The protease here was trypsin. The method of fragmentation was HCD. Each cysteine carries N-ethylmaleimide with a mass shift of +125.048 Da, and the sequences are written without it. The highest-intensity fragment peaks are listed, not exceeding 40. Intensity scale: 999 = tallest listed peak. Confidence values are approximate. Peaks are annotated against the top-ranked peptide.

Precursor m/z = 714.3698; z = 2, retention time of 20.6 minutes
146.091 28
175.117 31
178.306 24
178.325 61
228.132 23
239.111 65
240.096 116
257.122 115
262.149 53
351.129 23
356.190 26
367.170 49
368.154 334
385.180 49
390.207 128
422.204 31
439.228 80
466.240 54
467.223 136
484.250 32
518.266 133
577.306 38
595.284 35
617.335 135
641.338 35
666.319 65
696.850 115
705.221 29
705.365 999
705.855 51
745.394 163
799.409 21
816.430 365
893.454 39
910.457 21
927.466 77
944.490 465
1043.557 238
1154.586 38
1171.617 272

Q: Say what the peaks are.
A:
- precursor-H2O^2, 705.37
- y9, 944.49
- y8, 816.43
- b3-NH3, 368.15
- y11, 1171.62
- y10, 1043.56
- y7, 745.39
- b4-NH3, 467.22
- y6, 617.34
- y5, 518.27
- y4, 390.21
- b2-NH3, 240.10
- b2, 257.12
- y9-NH3, 927.47
- b6-NH3, 666.32
- b2-H2O, 239.11
- b4-H2O, 466.24
- y2, 262.15
- precursor-NH3^2, 705.86
- b3-H2O, 367.17
- b3, 385.18
- b8-NH3, 893.45
- y11-NH3, 1154.59
- y11-H2O^2, 577.31
- y12-H2O^2, 641.34
- b5-NH3, 595.28
- b4, 484.25
- y1, 175.12
- internal-QQV, 356.19
- internal-QV, 228.13
- y8-NH3, 799.41
- b8, 910.46

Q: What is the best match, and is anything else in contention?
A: QQQVQAQVQGASR
Chance of being right: 0.99

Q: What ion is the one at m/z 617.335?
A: The ion at m/z 617.335 is y6, corresponding to the last 6 residues (VQGASR), charge 1+.